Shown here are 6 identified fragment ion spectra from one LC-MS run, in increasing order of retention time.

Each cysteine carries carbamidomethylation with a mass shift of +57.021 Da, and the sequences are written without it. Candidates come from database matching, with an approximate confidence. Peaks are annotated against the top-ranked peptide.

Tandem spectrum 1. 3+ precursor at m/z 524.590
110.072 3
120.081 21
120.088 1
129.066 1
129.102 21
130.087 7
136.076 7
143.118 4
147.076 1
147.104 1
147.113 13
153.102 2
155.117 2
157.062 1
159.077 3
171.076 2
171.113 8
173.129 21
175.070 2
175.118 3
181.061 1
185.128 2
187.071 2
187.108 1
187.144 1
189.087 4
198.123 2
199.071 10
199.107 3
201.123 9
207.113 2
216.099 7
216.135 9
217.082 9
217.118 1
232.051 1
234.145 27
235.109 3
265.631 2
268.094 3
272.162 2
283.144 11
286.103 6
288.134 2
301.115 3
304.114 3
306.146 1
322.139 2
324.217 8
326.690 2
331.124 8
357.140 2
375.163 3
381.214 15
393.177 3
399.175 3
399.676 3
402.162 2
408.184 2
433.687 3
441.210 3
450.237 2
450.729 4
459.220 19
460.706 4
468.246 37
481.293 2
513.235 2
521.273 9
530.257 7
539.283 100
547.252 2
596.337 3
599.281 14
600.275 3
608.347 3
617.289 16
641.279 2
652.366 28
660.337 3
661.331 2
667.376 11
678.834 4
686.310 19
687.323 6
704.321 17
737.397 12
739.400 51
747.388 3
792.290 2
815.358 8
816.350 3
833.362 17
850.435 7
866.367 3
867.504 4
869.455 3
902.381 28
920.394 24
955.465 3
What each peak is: 147.113 y1 | 234.145 y2 | 381.214 y3 | 468.246 y4 | 539.283 y5 | 652.366 y6 | 326.690 y6^2+ | 739.400 y7 | 955.465 y9 | 459.220 b4 | 530.257 b5 | 265.631 b5^2+ | 617.289 b6 | 704.321 b7 | 833.362 b8 | 920.394 b9 | 460.706 b9^2+ | 129.102 y1-H2O | 130.087 y1-NH3 | 216.135 y2-H2O | 217.118 y2-NH3 | 450.237 y4-H2O | 521.273 y5-H2O | 850.435 y8-H2O | 441.210 b4-H2O | 513.235 b5-NH3 | 599.281 b6-H2O | 686.310 b7-H2O | 815.358 b8-H2O | 408.184 b8-H2O^2+ | 902.381 b9-H2O | 147.076 internal SS-CO | 157.062 internal SS-H2O | 159.077 internal AS | 173.129 internal SI-CO | 175.070 internal SS | 185.128 internal IA | 187.071 internal DA | 189.087 internal SE-CO | 199.071 internal SE-H2O | 201.123 internal SI | 207.113 internal SF-CO | 216.099 internal TN | 217.082 internal SE | 235.109 internal SF | 272.162 internal SIA | 286.103 internal SSE-H2O | 288.134 internal ASF-H2O | 301.115 internal NDA | 304.114 internal SSE | 306.146 internal ASF | 322.139 internal SFS | 331.124 internal TND | 393.177 internal ASFS | 402.162 internal TNDA | 120.081 imm(F)
Sequence: KTNDASSESIASFSK
Match probability: 99%
Alternative assignments: none in contention
Precursor neutral mass: 1570.748 Da

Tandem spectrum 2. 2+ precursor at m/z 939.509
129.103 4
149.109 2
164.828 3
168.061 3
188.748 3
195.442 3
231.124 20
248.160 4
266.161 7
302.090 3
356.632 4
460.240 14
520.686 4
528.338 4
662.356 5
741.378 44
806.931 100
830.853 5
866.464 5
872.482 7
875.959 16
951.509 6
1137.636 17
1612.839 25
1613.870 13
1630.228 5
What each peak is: 248.160 y2 | 460.240 y4 | 741.378 y7 | 951.509 y9 | 1612.839 y16 | 806.931 y16^2+ | 266.161 b2 | 1137.636 b11 | 866.464 b17^2+ | 129.103 y1-H2O
Sequence: KHPPAEAPVPIPPSPDTK
Match probability: 90%
Alternative assignments: none in contention
Precursor neutral mass: 1877.003 Da

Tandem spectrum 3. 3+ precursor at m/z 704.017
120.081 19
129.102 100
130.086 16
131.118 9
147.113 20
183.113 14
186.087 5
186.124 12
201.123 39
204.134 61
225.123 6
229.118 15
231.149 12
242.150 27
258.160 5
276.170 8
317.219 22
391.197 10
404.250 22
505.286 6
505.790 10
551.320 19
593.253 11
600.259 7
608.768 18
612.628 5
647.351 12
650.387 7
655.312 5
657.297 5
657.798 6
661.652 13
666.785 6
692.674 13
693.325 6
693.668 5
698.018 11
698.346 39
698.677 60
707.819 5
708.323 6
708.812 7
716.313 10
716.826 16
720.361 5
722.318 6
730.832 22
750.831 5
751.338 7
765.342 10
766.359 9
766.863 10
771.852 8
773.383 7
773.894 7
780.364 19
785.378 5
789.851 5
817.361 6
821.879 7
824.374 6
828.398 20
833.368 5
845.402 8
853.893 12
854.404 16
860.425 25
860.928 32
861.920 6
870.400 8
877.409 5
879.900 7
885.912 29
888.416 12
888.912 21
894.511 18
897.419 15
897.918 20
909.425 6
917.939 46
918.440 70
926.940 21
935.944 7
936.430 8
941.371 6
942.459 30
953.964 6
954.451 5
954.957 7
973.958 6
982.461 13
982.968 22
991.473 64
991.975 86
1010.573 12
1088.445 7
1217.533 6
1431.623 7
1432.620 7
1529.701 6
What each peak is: 147.113 y1 | 204.134 y2 | 317.219 y3 | 404.250 y4 | 551.320 y5 | 650.387 y6 | 894.511 y8 | 647.351 y11^2+ | 860.425 y15^2+ | 917.939 y16^2+ | 991.473 y17^2+ | 276.170 b2 | 391.197 b3 | 608.768 b10^2+ | 657.297 b11^2+ | 730.832 b12^2+ | 780.364 b13^2+ | 853.893 b14^2+ | 897.419 b15^2+ | 953.964 b16^2+ | 982.461 b17^2+ | 129.102 y1-H2O | 130.086 y1-NH3 | 186.124 y2-H2O | 909.425 y16-NH3^2+ | 982.968 y17-NH3^2+ | 258.160 b2-H2O | 600.259 b10-NH3^2+ | 722.318 b12-NH3^2+ | 771.852 b13-NH3^2+ | 888.416 b15-H2O^2+ | 888.912 b15-NH3^2+ | 973.958 b17-NH3^2+ | 698.018 precursor-H2O^3+ | 698.346 precursor-NH3^3+ | 183.113 internal SL-H2O | 201.123 internal SL | 120.081 imm(F) | 657.798 b11^2+ 13C | 698.677 precursor-NH3^3+ 13C | 860.928 y15^2+ 13C | 897.918 b15^2+ 13C | 918.440 y16^2+ 13C | 991.975 y17^2+ 13C
Sequence: KFDSSHDRNEPFVFSLGK
Match probability: 99%
Alternative assignments: none in contention
Precursor neutral mass: 2109.029 Da

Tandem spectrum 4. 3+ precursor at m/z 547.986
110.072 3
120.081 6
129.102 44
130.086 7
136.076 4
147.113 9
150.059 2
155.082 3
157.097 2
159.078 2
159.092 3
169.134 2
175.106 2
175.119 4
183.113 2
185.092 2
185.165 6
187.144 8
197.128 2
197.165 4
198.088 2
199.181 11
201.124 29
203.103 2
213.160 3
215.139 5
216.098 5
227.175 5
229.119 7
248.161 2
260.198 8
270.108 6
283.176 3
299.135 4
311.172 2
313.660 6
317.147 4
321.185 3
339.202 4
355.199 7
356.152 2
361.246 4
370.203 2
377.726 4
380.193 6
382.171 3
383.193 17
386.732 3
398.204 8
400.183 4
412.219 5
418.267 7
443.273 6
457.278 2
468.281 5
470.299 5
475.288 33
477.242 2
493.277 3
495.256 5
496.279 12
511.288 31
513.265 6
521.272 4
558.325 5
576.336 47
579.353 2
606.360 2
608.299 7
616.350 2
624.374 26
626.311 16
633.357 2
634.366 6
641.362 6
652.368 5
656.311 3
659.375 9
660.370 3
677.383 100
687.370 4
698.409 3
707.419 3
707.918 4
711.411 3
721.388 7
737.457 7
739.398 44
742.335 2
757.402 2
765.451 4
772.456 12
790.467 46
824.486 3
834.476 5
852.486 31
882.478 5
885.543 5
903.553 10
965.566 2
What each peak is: 147.113 y1 | 260.198 y2 | 361.246 y3 | 418.267 y4 | 475.288 y5 | 576.336 y6 | 677.383 y7 | 790.467 y8 | 903.553 y9 | 707.419 y14^2+ | 229.119 b2 | 511.288 b5 | 626.311 b6 | 313.660 b6^2+ | 739.398 b7 | 370.203 b7^2+ | 852.486 b8 | 965.566 b9 | 641.362 b13^2+ | 129.102 y1-H2O | 130.086 y1-NH3 | 457.278 y5-H2O | 558.325 y6-H2O | 659.375 y7-H2O | 772.456 y8-H2O | 386.732 y8-H2O^2+ | 885.543 y9-H2O | 443.273 y9-H2O^2+ | 634.366 y13-H2O^2+ | 698.409 y14-H2O^2+ | 493.277 b5-H2O | 608.299 b6-H2O | 721.388 b7-H2O | 834.476 b8-H2O | 201.124 a2 | 824.486 a8 | 155.082 internal PG | 159.078 internal TG | 175.106 internal TT-CO | 185.092 internal TT-H2O | 187.144 internal LT-CO | 197.128 internal LT-H2O | 198.088 internal TGG-H2O | 199.181 internal LL-CO | 203.103 internal TT | 215.139 internal LT | 216.098 internal TGG | 227.175 internal LL | 270.108 internal PGN(+0.98) | 283.176 internal KPG | 317.147 internal TTGG | 383.193 internal PGN(+0.98)L | 398.204 internal KPGN(+0.98) | 496.279 internal PGN(+0.98)LL | 707.918 y14^2+ 13C
Sequence: DIKPGN(+0.98)LLLTTGGTLK
Match probability: 99%
Alternative assignments: none in contention
Precursor neutral mass: 1640.936 Da

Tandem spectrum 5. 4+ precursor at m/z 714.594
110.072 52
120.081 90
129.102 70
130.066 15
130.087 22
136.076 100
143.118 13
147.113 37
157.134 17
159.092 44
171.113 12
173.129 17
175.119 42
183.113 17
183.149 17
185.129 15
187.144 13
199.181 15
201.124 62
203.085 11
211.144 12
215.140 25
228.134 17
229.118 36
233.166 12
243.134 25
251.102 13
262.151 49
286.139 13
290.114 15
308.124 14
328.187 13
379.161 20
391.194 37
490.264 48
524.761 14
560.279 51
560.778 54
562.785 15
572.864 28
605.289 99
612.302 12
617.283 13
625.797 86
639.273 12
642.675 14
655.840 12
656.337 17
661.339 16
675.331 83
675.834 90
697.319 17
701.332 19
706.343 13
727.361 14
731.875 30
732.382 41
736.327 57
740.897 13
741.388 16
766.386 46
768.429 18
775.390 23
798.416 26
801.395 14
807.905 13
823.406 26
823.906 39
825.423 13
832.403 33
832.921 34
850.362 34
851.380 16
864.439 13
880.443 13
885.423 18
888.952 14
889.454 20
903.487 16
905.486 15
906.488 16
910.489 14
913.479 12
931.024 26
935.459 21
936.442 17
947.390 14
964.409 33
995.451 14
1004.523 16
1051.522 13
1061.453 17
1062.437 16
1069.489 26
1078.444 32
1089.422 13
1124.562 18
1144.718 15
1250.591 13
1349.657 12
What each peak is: 175.119 y1 | 262.151 y2 | 391.194 y3 | 490.264 y4 | 605.289 y5 | 736.327 y6 | 850.362 y7 | 964.409 y8 | 1078.444 y9 | 524.761 b8^2+ | 560.279 b9^2+ | 1250.591 b10 | 625.797 b10^2+ | 1349.657 b11 | 675.331 b11^2+ | 731.875 b12^2+ | 775.390 b13^2+ | 832.403 b14^2+ | 888.952 b15^2+ | 947.390 y8-NH3 | 617.283 b10-NH3^2+ | 766.386 b13-H2O^2+ | 823.406 b14-H2O^2+ | 823.906 b14-NH3^2+ | 880.443 b15-NH3^2+ | 110.072 imm(H) | 159.092 imm(W) | 560.778 b9^2+ 13C | 675.834 b11^2+ 13C | 732.382 b12^2+ 13C | 889.454 b15^2+ 13C
Sequence: WGDWRPHLAMVLSNLNNNMDVESR picked at isotope +1
Match probability: 90%
Alternative assignments: none in contention
Precursor neutral mass: 2854.347 Da (M+1 peak)

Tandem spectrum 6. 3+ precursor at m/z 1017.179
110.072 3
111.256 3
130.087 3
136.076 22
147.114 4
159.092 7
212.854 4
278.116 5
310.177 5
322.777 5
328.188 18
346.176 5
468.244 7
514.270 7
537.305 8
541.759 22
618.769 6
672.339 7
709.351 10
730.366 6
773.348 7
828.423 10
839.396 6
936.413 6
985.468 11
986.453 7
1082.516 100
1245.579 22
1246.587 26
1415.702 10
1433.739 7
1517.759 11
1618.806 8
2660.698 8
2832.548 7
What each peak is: 147.114 y1 | 310.177 y2 | 537.305 y4 | 709.351 y6 | 985.468 y8 | 1082.516 y9 | 541.759 y9^2+ | 1245.579 y10 | 1415.702 y12 | 328.188 b3 | 514.270 b4 | 672.339 b6 | 828.423 b8 | 130.087 y1-NH3 | 346.176 y6-H2O^2+ | 278.116 internal YN | 136.076 imm(Y) | 159.092 imm(W) | 1246.587 y10 13C
Sequence: VDIWSAGVTLYNITTGLYPFEGDNIYK
Match probability: 90%
Alternative assignments: none in contention
Precursor neutral mass: 3048.515 Da

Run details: Taxon: Homo sapiens. Proteolysis was carried out with trypsin. Fragmentation used: HCD.